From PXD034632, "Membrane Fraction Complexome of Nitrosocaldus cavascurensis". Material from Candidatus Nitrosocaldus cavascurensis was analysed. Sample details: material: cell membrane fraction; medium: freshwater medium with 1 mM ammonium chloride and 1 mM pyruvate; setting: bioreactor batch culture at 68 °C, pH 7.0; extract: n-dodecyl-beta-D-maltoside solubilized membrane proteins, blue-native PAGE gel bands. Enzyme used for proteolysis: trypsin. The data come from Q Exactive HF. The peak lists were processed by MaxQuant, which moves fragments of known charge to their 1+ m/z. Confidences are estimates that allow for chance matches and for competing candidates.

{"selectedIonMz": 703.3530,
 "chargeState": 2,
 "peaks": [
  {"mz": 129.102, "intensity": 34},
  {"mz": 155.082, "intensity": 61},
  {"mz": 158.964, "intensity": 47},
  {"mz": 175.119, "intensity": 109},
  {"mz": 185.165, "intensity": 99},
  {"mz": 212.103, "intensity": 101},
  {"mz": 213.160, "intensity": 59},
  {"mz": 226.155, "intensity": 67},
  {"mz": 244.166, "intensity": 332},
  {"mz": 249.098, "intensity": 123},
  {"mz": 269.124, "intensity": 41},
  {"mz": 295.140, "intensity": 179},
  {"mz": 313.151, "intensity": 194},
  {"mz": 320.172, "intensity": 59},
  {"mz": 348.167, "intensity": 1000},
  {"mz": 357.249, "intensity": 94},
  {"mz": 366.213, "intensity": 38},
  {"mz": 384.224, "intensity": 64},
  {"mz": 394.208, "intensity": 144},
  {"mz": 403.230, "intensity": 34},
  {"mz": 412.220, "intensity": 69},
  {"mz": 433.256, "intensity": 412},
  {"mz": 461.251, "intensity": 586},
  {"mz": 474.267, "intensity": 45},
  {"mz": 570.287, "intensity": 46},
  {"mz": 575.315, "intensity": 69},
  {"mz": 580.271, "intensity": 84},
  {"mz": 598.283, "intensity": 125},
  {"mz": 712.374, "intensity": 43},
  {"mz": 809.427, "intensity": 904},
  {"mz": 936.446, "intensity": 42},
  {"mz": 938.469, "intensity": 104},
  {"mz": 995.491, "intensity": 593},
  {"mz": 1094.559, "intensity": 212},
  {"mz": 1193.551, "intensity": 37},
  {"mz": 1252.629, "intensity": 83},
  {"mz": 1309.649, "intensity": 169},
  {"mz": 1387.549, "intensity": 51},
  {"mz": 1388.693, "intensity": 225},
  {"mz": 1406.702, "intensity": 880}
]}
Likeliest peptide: LVEQEVEEM(ox)KR
Assignment confidence: probable
Runners-up: none close
Molecular formula: C58H100N16O22S
Intensity explained: 5%
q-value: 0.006
Protein match: Uncharacterized protein (NCAV_0976, A0A2K5AR74)
Location: 10-20
Species: Candidatus Nitrosocaldus
Annotation: y1 (175.119) | a2 (185.165) | b2 (213.160) | y7 (936.446) | y9 (1193.551)